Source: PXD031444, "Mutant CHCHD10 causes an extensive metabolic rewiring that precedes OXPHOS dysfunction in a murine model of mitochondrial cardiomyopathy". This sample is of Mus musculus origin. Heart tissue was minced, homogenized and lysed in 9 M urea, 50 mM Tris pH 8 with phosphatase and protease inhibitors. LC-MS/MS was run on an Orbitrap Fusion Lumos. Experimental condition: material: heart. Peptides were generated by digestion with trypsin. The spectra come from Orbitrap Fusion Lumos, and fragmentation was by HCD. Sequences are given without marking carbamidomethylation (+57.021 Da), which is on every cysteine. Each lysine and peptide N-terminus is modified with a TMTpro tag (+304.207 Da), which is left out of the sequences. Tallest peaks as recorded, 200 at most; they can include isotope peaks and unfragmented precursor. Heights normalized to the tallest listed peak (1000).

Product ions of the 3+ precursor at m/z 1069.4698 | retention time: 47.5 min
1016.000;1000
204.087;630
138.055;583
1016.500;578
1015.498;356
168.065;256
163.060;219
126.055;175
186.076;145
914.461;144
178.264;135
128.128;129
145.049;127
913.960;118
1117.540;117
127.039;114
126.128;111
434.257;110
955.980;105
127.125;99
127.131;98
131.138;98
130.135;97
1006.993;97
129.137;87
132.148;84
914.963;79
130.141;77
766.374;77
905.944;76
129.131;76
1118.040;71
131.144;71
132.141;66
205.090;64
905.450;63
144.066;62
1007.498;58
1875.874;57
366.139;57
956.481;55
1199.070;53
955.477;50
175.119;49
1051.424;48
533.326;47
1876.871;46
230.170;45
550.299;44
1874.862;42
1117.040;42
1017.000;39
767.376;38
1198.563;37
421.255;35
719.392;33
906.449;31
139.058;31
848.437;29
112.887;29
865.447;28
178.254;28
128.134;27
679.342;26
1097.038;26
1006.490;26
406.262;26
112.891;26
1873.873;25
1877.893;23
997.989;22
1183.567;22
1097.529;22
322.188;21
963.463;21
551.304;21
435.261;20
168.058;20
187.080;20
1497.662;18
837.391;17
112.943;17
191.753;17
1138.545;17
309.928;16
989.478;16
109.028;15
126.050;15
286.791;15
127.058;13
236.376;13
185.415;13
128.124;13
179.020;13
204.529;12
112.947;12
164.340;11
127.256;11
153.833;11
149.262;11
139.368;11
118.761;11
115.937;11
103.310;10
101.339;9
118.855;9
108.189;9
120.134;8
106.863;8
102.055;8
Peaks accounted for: 175.119 -> y1 +R; 322.188 -> y2 +F; 421.255 -> y3 +V; 550.299 -> y4 +E; 679.342 -> y5 +E; 766.374 -> y6 +S; 865.447 -> y7 +V; 434.257 -> b1 +E; 533.326 -> b2 +V; 719.392 -> b4 +GE; 848.437 -> b5 +E; 406.262 -> a1; 138.055 -> ox HexNAc fragment; 144.066 -> ox HexNAc fragment; 168.065 -> ox HexNAc-2H2O; 186.076 -> ox HexNAc-H2O; 204.087 -> ox HexNAc; 366.139 -> ox HexHexNAc; 913.960 -> Y0²⁺; 1015.498 -> Y1²⁺; 1117.040 -> Y2²⁺; 102.055 -> imm. E; 126.128 -> tag reporter; 127.125 -> tag reporter; 127.131 -> tag reporter; 128.124 -> tag reporter; 128.128 -> tag reporter; 128.134 -> tag reporter; 129.131 -> tag reporter; 129.137 -> tag reporter; 130.135 -> tag reporter; 130.141 -> tag reporter; 131.138 -> tag reporter; 131.144 -> tag reporter; 132.141 -> tag reporter; 132.148 -> tag reporter; 139.058 -> ox HexNAc fragment 13C; 187.080 -> ox HexNAc-H2O 13C; 205.090 -> ox HexNAc 13C; 435.261 -> b1 13C; 551.304 -> y4 13C; 767.376 -> y6 13C; 914.461 -> Y0²⁺ 13C; 914.963 -> Y0²⁺ 13C2; 1016.000 -> Y1²⁺ 13C; 1016.500 -> Y1²⁺ 13C2; 1017.000 -> Y1²⁺ 13C3; 1117.540 -> Y2²⁺ 13C; 1118.040 -> Y2²⁺ 13C2
Peptide: EVGEEN[Glycan:HexNAc2Hex6]VSEEVFR as its M+1 isotope 90%
Formula: C124[13C]7H210N20[15N]2O69 | Calculated mass: 3204.3776 Da | Explained intensity: 73% | Cleavages seen: 11 of 12 | Taxon: Mus musculus | Order taken from the database: G3-E4